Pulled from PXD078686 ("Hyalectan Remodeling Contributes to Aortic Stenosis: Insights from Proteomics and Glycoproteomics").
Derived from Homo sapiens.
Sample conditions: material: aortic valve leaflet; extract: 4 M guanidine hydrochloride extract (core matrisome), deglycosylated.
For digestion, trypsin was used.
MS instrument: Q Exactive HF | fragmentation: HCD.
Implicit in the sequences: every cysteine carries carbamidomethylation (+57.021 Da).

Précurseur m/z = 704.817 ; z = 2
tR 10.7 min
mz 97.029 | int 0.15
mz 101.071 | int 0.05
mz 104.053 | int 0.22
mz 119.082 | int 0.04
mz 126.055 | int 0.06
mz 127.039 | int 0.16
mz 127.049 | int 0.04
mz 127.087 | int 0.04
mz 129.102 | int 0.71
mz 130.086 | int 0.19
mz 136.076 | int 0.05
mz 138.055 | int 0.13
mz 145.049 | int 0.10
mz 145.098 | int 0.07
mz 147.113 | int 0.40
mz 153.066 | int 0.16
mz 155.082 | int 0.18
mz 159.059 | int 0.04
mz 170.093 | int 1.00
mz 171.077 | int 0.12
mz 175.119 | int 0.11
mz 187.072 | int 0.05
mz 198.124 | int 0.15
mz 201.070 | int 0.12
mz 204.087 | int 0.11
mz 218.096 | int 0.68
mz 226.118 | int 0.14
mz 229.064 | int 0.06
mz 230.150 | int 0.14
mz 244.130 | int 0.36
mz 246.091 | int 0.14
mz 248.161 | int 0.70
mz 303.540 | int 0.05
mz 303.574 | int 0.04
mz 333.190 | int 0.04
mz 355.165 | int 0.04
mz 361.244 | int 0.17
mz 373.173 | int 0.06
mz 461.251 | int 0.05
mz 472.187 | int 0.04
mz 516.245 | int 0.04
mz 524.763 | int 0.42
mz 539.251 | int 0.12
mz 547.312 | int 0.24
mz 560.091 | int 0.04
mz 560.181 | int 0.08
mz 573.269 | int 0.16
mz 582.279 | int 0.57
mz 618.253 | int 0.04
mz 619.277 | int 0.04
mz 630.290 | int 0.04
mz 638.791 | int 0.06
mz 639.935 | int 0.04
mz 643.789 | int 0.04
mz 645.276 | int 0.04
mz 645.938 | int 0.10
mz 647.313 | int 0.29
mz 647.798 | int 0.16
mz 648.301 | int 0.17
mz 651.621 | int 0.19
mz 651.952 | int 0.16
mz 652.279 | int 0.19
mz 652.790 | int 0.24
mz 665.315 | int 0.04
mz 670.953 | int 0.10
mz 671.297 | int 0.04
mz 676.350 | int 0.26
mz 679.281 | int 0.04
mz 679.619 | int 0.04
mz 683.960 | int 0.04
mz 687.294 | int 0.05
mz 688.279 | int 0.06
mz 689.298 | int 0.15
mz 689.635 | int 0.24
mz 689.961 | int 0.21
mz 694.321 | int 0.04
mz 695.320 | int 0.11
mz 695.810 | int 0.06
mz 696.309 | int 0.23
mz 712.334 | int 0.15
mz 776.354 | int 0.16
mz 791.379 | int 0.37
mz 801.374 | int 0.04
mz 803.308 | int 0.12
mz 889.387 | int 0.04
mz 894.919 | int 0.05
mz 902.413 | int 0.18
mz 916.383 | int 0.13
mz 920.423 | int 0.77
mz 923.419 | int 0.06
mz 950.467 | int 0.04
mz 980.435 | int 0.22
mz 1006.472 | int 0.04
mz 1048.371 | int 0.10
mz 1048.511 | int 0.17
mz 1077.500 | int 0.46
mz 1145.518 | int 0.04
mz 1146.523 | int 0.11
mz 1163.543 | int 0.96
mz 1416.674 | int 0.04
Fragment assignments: [(147.113, "y1"), (248.161, "y2"), (361.244, "y3"), (547.312, "y5"), (676.350, "y6"), (791.379, "y7"), (920.423, "y8"), (1048.511, "y9"), (524.763, "y9²⁺"), (1163.543, "y10"), (582.279, "y10²⁺"), (647.798, "y11²⁺"), (246.091, "b2"), (618.253, "b5"), (129.102, "y1-H2O"), (130.086, "y1-NH3"), (230.150, "y2-H2O"), (902.413, "y8-H2O"), (516.245, "y9-NH3²⁺"), (1145.518, "y10-H2O"), (1146.523, "y10-NH3"), (573.269, "y10-H2O²⁺"), (638.791, "y11-H2O²⁺"), (229.064, "b2-NH3"), (472.187, "b4-NH3"), (218.096, "a2"), (695.810, "precursor-H2O²⁺"), (696.309, "precursor-NH3²⁺"), (187.072, "internal EG"), (244.130, "internal N(deam)K"), (373.173, "internal N(deam)KE"), (104.053, "imm. M"), (648.301, "y11²⁺ isotope")]
Top candidate: NMN(deam)KEDEGEITK, probability 99%
Modifications: deamidation on N3 | Formula: C56H93N15O25S | Theoretical neutral mass: 1407.6188 Da | Explained intensity: 54% | Bond coverage: 10 of 11 | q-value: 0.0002 | Source protein: Tenascin (TNC, P24821) | Protein positions: 748-759 | Protein's organism: Homo sapiens | Precursor neutral mass: 1407.619 Da